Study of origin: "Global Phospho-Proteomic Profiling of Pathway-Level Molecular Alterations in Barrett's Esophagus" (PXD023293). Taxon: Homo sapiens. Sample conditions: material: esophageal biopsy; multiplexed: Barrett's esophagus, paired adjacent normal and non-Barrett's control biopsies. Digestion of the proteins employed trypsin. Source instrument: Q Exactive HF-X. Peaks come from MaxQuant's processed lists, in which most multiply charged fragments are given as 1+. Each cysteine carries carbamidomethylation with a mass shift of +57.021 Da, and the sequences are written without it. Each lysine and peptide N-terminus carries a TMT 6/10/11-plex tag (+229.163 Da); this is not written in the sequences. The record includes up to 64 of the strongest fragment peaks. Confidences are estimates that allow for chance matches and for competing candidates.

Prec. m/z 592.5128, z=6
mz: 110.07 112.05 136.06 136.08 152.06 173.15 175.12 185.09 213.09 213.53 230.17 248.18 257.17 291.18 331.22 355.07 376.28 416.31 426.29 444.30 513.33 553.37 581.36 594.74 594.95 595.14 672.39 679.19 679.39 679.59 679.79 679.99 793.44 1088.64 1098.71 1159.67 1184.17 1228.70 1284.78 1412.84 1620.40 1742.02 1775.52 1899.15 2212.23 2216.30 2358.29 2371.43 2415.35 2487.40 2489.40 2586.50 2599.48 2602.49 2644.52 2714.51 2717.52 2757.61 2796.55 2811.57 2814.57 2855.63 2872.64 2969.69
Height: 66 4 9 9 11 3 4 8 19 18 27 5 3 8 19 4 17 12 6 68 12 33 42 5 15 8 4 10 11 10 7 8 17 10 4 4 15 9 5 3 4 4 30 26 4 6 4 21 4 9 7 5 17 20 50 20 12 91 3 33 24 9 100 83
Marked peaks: 2872.64 is y16, 2757.61 is y15, 2969.69 is y17, 444.30 is b2, 110.07 is immonium H, 2644.52 is y14, 581.36 is b3, 553.37 is a3, 1775.52 is precursor++, 230.17 is tag ion, 1899.15 is y9, 2371.43 is y11, 213.09 is internal PD, 331.22 is b1, 376.28 is y1, 793.44 is b5, 513.33 is y2, 416.31 is a2, 2855.63 is y16-NH3, 185.09 is internal PD-CO, 291.18 is b3++, 426.29 is b2-H2O, 1284.78 is y6, 1098.71 is y5, 257.17 is y2++, 1412.84 is y7
Putative peptide: TLHPDLGTDKDKEQWKEVHK 0.99
Share of listed intensity explained: 68%; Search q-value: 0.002; Precursor neutral mass: 3549.033 Da; Order taken from the database: G7-D9, K10-D11, K12-E13, K16-V18